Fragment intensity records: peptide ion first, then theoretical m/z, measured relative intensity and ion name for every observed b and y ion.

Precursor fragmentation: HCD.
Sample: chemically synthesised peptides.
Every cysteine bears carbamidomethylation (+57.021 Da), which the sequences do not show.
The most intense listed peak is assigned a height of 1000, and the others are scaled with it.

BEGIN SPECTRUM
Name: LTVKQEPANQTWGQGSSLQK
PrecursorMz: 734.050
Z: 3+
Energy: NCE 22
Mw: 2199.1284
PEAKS
1219.607  30 (y11)
1210.643  106 (b11)
1109.595  61 (b10)
1091.548  273 (y10)
1044.029  15 (y19^2)
1027.519  76 (b19^2)
993.506  61 (y18^2)
990.500  561 (y9)
981.536  106 (b9)
963.489  30 (b18^2)
943.971  30 (y17^2)
867.493  151 (b8)
863.431  45 (b16^2)
819.915  30 (b15^2)
804.421  1000 (y8)
791.405  136 (b14^2)
751.373  242 (y14^2)
747.400  167 (y7)
727.375  106 (b13^2)
699.404  439 (b6)
698.865  273 (b12^2)
667.328  136 (y12^2)
619.341  409 (y6)
610.307  121 (y11^2)
605.825  712 (b11^2)
570.361  45 (b5)
562.320  76 (y5)
555.301  515 (b10^2)
546.278  182 (y10^2)
495.754  303 (y9^2)
491.272  121 (b9^2)
475.287  136 (y4)
442.302  30 (b4)
434.250  30 (b8^2)
402.714  15 (y8^2)
398.732  30 (b7^2)
388.255  61 (y3)
374.203  15 (y7^2)
275.171  106 (y2)
215.139  106 (b2)
147.113  151 (y1)
END SPECTRUM

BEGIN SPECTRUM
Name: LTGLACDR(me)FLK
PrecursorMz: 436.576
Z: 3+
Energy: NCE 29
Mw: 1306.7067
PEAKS
1048.524  80 (b9)
1036.561  30 (y8)
923.477  470 (y7)
852.440  320 (y6)
692.409  110 (y5)
597.819  880 (y10^2)
577.382  120 (y4)
547.295  1000 (y9^2)
518.784  200 (y8^2)
462.242  400 (y7^2)
426.723  90 (y6^2)
407.265  20 (y3)
272.160  120 (b3)
260.197  50 (y2)
215.139  180 (b2)
147.113  190 (y1)
END SPECTRUM

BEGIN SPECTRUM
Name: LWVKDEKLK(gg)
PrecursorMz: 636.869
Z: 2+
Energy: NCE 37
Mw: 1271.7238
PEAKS
1159.647  70 (y8)
973.568  770 (y7)
874.499  1000 (y6)
746.404  840 (y5)
642.361  50 (b5)
631.377  260 (y4)
580.327  140 (y8^2)
502.335  170 (y3)
487.287  80 (y7^2)
437.753  150 (y6^2)
300.171  830 (b2)
261.156  50 (y1)
END SPECTRUM

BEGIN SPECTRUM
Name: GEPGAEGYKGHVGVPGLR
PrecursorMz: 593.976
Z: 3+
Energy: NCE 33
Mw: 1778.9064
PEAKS
1239.696  73 (y12)
1019.611  73 (y10)
891.516  353 (y9)
834.494  103 (y8)
797.428  617 (y16^2)
748.902  1000 (y15^2)
720.391  294 (y14^2)
697.436  353 (y7)
684.873  265 (y13^2)
620.352  397 (y12^2)
598.367  853 (y6)
591.841  59 (y11^2)
541.346  59 (y5)
510.309  132 (y10^2)
446.262  73 (y9^2)
442.277  647 (y4)
417.751  59 (y8^2)
412.183  59 (b5)
341.146  29 (b4)
221.642  44 (y4^2)
187.071  250 (b2)
175.119  206 (y1)
END SPECTRUM

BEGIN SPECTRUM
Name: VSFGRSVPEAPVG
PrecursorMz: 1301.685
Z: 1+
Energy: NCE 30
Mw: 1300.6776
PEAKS
1226.653  90 (b12)
1030.532  170 (b10)
959.495  1000 (b9)
733.399  380 (b7)
634.331  210 (b6)
569.293  620 (y6)
547.299  390 (b5)
343.198  180 (y4)
272.160  320 (y3)
END SPECTRUM

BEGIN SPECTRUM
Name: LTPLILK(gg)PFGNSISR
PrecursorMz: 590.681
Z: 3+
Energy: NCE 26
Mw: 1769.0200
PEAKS
1232.675  18 (y10)
1119.591  54 (y9)
877.453  554 (y8)
828.975  36 (y14^2)
780.400  54 (y7)
778.451  1000 (y13^2)
729.925  89 (y12^2)
673.383  304 (y11^2)
651.444  36 (b6)
633.331  179 (y6)
616.841  196 (y10^2)
576.310  54 (y5)
560.299  232 (y9^2)
538.360  36 (b5)
439.230  286 (y8^2)
425.276  18 (b4)
375.235  18 (y3)
262.151  18 (y2)
215.139  250 (b2)
END SPECTRUM

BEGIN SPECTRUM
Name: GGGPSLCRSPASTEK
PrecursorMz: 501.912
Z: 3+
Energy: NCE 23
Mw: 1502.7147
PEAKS
723.854  15 (y14^2)
719.357  15 (y7)
695.343  358 (y13^2)
666.832  523 (y12^2)
632.325  90 (y6)
618.306  373 (y11^2)
574.790  239 (y10^2)
535.272  30 (y5)
518.248  403 (y9^2)
469.241  45 (b6)
464.235  1000 (y4)
438.233  75 (y8^2)
436.706  75 (b9^2)
356.156  30 (b5)
316.666  45 (y6^2)
269.124  30 (b4)
172.072  119 (b3)
115.050  90 (b2)
END SPECTRUM

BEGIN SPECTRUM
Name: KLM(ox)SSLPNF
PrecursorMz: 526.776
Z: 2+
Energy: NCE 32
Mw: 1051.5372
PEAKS
887.466  150 (b8)
773.423  20 (b7)
676.370  1000 (b6)
563.286  140 (b5)
490.266  20 (y4)
476.254  40 (b4)
389.222  60 (b3)
377.182  550 (y3)
280.129  170 (y2)
242.186  20 (b2)
166.086  410 (y1)
END SPECTRUM

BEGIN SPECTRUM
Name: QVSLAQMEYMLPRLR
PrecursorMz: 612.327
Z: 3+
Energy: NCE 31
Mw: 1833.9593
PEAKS
948.545  10 (y7)
853.958  70 (y14^2)
804.423  1000 (y13^2)
785.481  10 (y6)
760.907  170 (y12^2)
704.365  840 (y11^2)
668.847  450 (y10^2)
654.441  20 (y5)
604.818  360 (y9^2)
541.357  50 (y4)
539.297  110 (y8^2)
474.776  130 (y7^2)
327.724  20 (y5^2)
315.166  30 (b3)
288.203  10 (y2)
271.182  20 (y4^2)
228.134  130 (b2)
175.119  80 (y1)
END SPECTRUM

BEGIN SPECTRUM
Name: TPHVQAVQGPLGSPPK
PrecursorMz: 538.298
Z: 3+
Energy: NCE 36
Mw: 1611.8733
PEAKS
918.479  50 (b9)
880.489  60 (y9)
861.458  20 (b8)
752.430  260 (y8)
733.399  130 (b7)
695.409  160 (y7)
634.331  470 (b6)
598.356  150 (y6)
563.294  130 (b5)
485.272  230 (y5)
435.235  80 (b4)
428.250  80 (y4)
367.203  20 (b7^2)
348.208  110 (y7^2)
341.218  1000 (y3)
336.167  70 (b3)
317.669  50 (b6^2)
282.150  70 (b5^2)
244.166  200 (y2)
199.108  10 (b2)
171.113  20 (y3^2)
147.113  50 (y1)
END SPECTRUM

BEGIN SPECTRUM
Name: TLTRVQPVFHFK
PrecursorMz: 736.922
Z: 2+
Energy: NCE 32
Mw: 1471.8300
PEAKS
1179.663  268 (b10)
1042.604  1000 (b9)
1001.557  24 (y8)
895.536  342 (b8)
774.430  146 (y6)
699.415  293 (b6)
663.870  219 (b11^2)
590.335  561 (b10^2)
578.309  122 (y4)
521.806  98 (b9^2)
472.288  73 (b4)
448.272  98 (b8^2)
431.240  268 (y3)
398.737  73 (b7^2)
350.211  49 (b6^2)
294.181  415 (y2)
215.139  49 (b2)
147.113  146 (y1)
END SPECTRUM

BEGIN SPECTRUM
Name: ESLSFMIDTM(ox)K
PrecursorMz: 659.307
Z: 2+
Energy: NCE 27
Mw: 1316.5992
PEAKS
1188.564  50 (y10)
1101.532  180 (y9)
988.448  920 (y8)
901.416  760 (y7)
754.347  1000 (y6)
695.307  20 (b6)
623.307  550 (y5)
594.786  10 (y10^2)
551.270  50 (y9^2)
510.223  480 (y4)
494.728  20 (y8^2)
451.212  70 (y7^2)
417.198  90 (b4)
395.196  220 (y3)
377.677  20 (y6^2)
330.166  90 (b3)
312.157  380 (y5^2)
294.148  190 (y2)
217.082  240 (b2)
147.113  90 (y1)
END SPECTRUM

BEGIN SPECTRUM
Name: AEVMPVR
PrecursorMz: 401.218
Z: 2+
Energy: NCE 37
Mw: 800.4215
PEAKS
730.392  60 (y6)
601.349  760 (y5)
502.281  590 (y4)
371.240  1000 (y3)
300.155  80 (b3)
274.187  70 (y2)
201.087  760 (b2)
175.119  620 (y1)
END SPECTRUM

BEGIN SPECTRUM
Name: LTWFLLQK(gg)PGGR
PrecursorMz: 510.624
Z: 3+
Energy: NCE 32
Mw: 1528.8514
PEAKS
1129.648  120 (y9)
982.579  230 (y8)
869.495  340 (y7)
756.411  340 (y6)
661.371  30 (b5)
628.353  300 (y5)
565.327  50 (y9^2)
548.287  60 (b4)
491.793  60 (y8^2)
435.251  60 (y7^2)
386.215  1000 (y4)
378.709  60 (y6^2)
314.680  60 (y5^2)
289.162  50 (y3)
215.139  160 (b2)
193.611  150 (y4^2)
175.119  40 (y1)
END SPECTRUM